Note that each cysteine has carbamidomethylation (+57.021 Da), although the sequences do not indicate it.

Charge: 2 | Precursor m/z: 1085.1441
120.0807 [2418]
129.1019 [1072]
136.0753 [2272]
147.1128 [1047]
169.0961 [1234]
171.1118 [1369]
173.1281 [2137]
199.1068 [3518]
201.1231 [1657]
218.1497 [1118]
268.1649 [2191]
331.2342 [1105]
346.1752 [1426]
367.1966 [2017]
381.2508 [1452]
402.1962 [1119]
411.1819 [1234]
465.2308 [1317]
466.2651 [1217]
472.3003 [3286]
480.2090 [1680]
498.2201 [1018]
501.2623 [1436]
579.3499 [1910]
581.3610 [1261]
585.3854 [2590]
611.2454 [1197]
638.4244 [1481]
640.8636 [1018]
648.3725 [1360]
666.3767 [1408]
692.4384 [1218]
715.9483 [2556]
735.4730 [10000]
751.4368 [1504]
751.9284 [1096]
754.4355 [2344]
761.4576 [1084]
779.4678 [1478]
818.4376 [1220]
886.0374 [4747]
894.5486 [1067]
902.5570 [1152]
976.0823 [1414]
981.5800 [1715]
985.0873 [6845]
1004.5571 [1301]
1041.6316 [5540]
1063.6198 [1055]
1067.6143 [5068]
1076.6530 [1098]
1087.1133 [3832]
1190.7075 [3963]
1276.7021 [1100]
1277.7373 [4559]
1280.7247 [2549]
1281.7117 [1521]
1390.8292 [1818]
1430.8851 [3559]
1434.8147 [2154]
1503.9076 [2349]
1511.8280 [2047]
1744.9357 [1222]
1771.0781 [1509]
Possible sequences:
1. SLPTPAVLLSPTKEPPPLLAK, probability 99%
Modified residues: none; Chemical formula: C102H173N23O28; Mass error: -3.9 ppm; Matched intensity: 56%; Protein match: Palladin (PALLD, Q8WX93); Organism: Homo sapiens; Precursor neutral mass: 2168.274 Da
Identified fragments: [(735.4730, "y7"), (985.0873, "y19++"), (1041.6316, "y20++"), (886.0374, "y17++"), (1277.7373, "y12"), (1190.7075, "y11"), (199.1068, "int PT"), (1503.9076, "y14"), (268.1649, "int PAV"), (1434.8147, "b14"), (173.1281, "a2"), (367.1966, "int PTPA"), (579.3499, "int PTPAVL"), (1390.8292, "y13"), (201.1231, "b2"), (1771.0781, "y17"), (638.4244, "y6"), (779.4678, "b8"), (381.2508, "int PAVL"), (976.0823, "y19-H2O++"), (666.3767, "b7"), (171.1118, "int AV"), (648.3725, "b7-H2O"), (581.3610, "int PAVLLS"), (169.0961, "int PA"), (466.2651, "int PTPAV"), (218.1497, "y2"), (331.2342, "y3"), (761.4576, "b8-H2O"), (129.1019, "y1-H2O"), (147.1128, "y1")]

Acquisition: Sampled organism(s): Homo sapiens. Sample conditions: material: cultured cells; method: SILAC triplex (light, medium, heavy), Q Exactive HCD DDA; mixed cell types: embryonic stem cells, embryonic stem cell-derived MSC, bone marrow-derived MSC; extract: nuclear protein fraction; fraction: 12. Peptides were generated by digestion with trypsin. Spectra were acquired by HCD fragmentation.